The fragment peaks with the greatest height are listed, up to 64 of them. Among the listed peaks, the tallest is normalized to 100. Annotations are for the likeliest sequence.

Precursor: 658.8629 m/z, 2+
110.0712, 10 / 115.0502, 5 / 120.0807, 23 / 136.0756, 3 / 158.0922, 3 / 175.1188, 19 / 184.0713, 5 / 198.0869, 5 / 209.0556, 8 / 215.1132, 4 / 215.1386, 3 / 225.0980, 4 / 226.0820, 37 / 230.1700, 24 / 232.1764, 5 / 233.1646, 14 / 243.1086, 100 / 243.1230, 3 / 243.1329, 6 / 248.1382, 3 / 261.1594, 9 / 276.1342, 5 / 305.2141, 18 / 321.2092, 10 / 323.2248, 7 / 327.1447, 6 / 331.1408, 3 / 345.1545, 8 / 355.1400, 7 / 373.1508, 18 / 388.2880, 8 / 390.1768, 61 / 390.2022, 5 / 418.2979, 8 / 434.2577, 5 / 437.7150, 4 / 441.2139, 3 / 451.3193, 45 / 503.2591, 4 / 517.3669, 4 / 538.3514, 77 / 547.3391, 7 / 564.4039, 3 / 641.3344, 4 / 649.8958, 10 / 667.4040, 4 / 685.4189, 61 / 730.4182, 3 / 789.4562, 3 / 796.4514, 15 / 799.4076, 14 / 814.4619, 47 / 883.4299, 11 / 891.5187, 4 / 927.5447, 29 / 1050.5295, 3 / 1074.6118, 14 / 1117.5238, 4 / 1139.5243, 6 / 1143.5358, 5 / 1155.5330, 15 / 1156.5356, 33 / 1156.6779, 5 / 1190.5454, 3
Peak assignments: 451.3193 [y1], 538.3514 [y2], 685.4189 [y3], 814.4619 [y4], 927.5447 [y5], 1074.6118 [y6], 243.1086 [b2], 390.1768 [b3], 503.2591 [b4], 667.4040 [y3-18], 796.4514 [y4-18], 225.0980 [b2-18], 226.0820 [b2-17], 373.1508 [b3-17], 215.1132 [a2], 215.1386 [LE-28 internal], 233.1646 [FL-28 internal], 243.1329 [LE internal], 248.1382 [QF-28 internal], 261.1594 [FL internal], 276.1342 [QF internal], 390.2022 [FLE internal], 120.0807 [immonium F], 305.2141 [tag ion]
Sequences that fit:
- NQFLEFSK[TMTpro] (confident, 99%)
Modified residues: a TMTpro tag on K8
Chemical formula: C55[13C]7H94N12[15N]2O17
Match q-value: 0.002
Neutral mass: 1315.711 Da
Order not fixed by the main ion series: N1-Q2

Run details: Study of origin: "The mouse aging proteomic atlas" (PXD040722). The sample was obtained from Mus musculus. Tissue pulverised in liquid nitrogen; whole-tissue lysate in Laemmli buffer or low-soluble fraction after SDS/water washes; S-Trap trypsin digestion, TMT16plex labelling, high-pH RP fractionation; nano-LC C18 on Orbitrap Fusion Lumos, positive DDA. The sample: strain: C57BL/6J; genotype: wild type; mixed in run: ages 6, 15, 24 and 30 months. Protein digestion was performed with trypsin. Mass spectrometer: Orbitrap Fusion Lumos.